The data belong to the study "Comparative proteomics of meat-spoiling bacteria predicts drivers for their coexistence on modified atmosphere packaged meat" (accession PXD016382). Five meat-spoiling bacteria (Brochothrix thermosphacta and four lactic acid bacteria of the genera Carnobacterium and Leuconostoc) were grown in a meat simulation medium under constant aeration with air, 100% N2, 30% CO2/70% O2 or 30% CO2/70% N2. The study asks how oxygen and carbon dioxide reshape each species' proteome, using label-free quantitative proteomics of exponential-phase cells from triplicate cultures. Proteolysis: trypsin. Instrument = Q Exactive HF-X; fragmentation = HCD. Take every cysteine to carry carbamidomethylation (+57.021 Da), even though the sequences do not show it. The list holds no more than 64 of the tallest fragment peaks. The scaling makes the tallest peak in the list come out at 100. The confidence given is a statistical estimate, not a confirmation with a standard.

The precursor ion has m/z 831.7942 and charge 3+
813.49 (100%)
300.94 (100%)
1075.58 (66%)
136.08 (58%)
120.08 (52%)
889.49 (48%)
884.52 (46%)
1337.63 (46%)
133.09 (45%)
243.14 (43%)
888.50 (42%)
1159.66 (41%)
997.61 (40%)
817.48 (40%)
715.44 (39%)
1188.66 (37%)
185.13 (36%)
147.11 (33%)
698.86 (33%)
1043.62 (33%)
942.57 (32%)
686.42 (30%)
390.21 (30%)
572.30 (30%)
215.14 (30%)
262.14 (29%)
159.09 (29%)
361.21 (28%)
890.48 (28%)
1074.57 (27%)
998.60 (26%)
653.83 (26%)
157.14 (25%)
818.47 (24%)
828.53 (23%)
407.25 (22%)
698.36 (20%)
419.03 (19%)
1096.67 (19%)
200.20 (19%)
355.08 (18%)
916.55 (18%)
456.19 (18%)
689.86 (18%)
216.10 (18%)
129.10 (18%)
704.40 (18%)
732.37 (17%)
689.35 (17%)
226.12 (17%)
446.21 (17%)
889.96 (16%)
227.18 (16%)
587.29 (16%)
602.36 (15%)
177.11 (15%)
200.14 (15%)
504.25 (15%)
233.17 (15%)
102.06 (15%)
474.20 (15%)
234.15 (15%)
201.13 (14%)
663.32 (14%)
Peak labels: 147.11 is y1 +K, 262.14 is y2 +D, 361.21 is y3 +V, 602.36 is y5 +QI, 715.44 is y6 +L, 828.53 is y7 +L, 942.57 is y8 +N, 1043.62 is y9 +T, 185.13 is b2 +AL, 1337.63 is b12, 889.96 is b16(2+), 129.10 is y1-H2O, 157.14 is a2, 102.06 is E immonium
Sequences that fit:
1. ALEVVDHLSDEEITNLLQIVDK (confidence 90%)
Formula: C109H181N27O39; Monoisotopic mass: 2492.3010 Da; Mass error: +24.0 ppm; Intensity explained: 21%; Protein: YtxH domain-containing protein (RAK27_12110, A0AAW9JV24); Residues: 56-77; Protein's organism: Carnobacterium maltaromaticum; Observed mass: 2492.361 Da; Order taken from the database: A1-L2, E3-E12, Q18-I19